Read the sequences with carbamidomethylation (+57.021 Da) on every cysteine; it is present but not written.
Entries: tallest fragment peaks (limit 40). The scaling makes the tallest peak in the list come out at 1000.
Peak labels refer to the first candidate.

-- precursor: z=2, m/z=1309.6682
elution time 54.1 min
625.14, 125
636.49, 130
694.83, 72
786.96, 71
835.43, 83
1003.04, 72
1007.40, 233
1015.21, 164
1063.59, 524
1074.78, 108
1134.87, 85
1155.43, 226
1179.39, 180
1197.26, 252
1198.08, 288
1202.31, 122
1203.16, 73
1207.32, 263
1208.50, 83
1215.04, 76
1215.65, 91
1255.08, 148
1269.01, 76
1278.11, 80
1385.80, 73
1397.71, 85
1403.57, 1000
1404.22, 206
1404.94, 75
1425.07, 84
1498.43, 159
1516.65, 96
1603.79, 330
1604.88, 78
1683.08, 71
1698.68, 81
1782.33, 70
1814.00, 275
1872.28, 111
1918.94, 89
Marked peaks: y5 (636.49) | y7 +QA (835.43) | y9 +GD (1007.40) | y11 +SL (1207.32) | y13 +PV (1403.57) | y14 +L (1516.65) | y15 +S (1603.79) | y17 +PL (1814.00) | b9 (1015.21) | b11 +SL (1215.65) | y13-H2O (1385.80) | y16-H2O (1698.68) | y20-H2O²⁺ (1063.59) | y11 M+1 (1208.50) | y15 M+1 (1604.88)
Sequences that fit:
1. DVLM(+15.99)TQTPLSLPVSLGDQASISCR(+14.02) (confidence 30%)
2. DVLM(+15.99)TQTPLSLPVSLGD(+14.02)QASISCR (confidence 10%)

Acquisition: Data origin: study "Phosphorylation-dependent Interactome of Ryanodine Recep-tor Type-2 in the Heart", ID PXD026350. Sampled organism(s): Mus musculus. Conditions of this sample: material: heart ventricle lysate. enzyme=trypsin. Recorded with CID fragmentation (instrument: LTQ Orbitrap Discovery). MS2 resolution: low (0.5 m/z tolerance).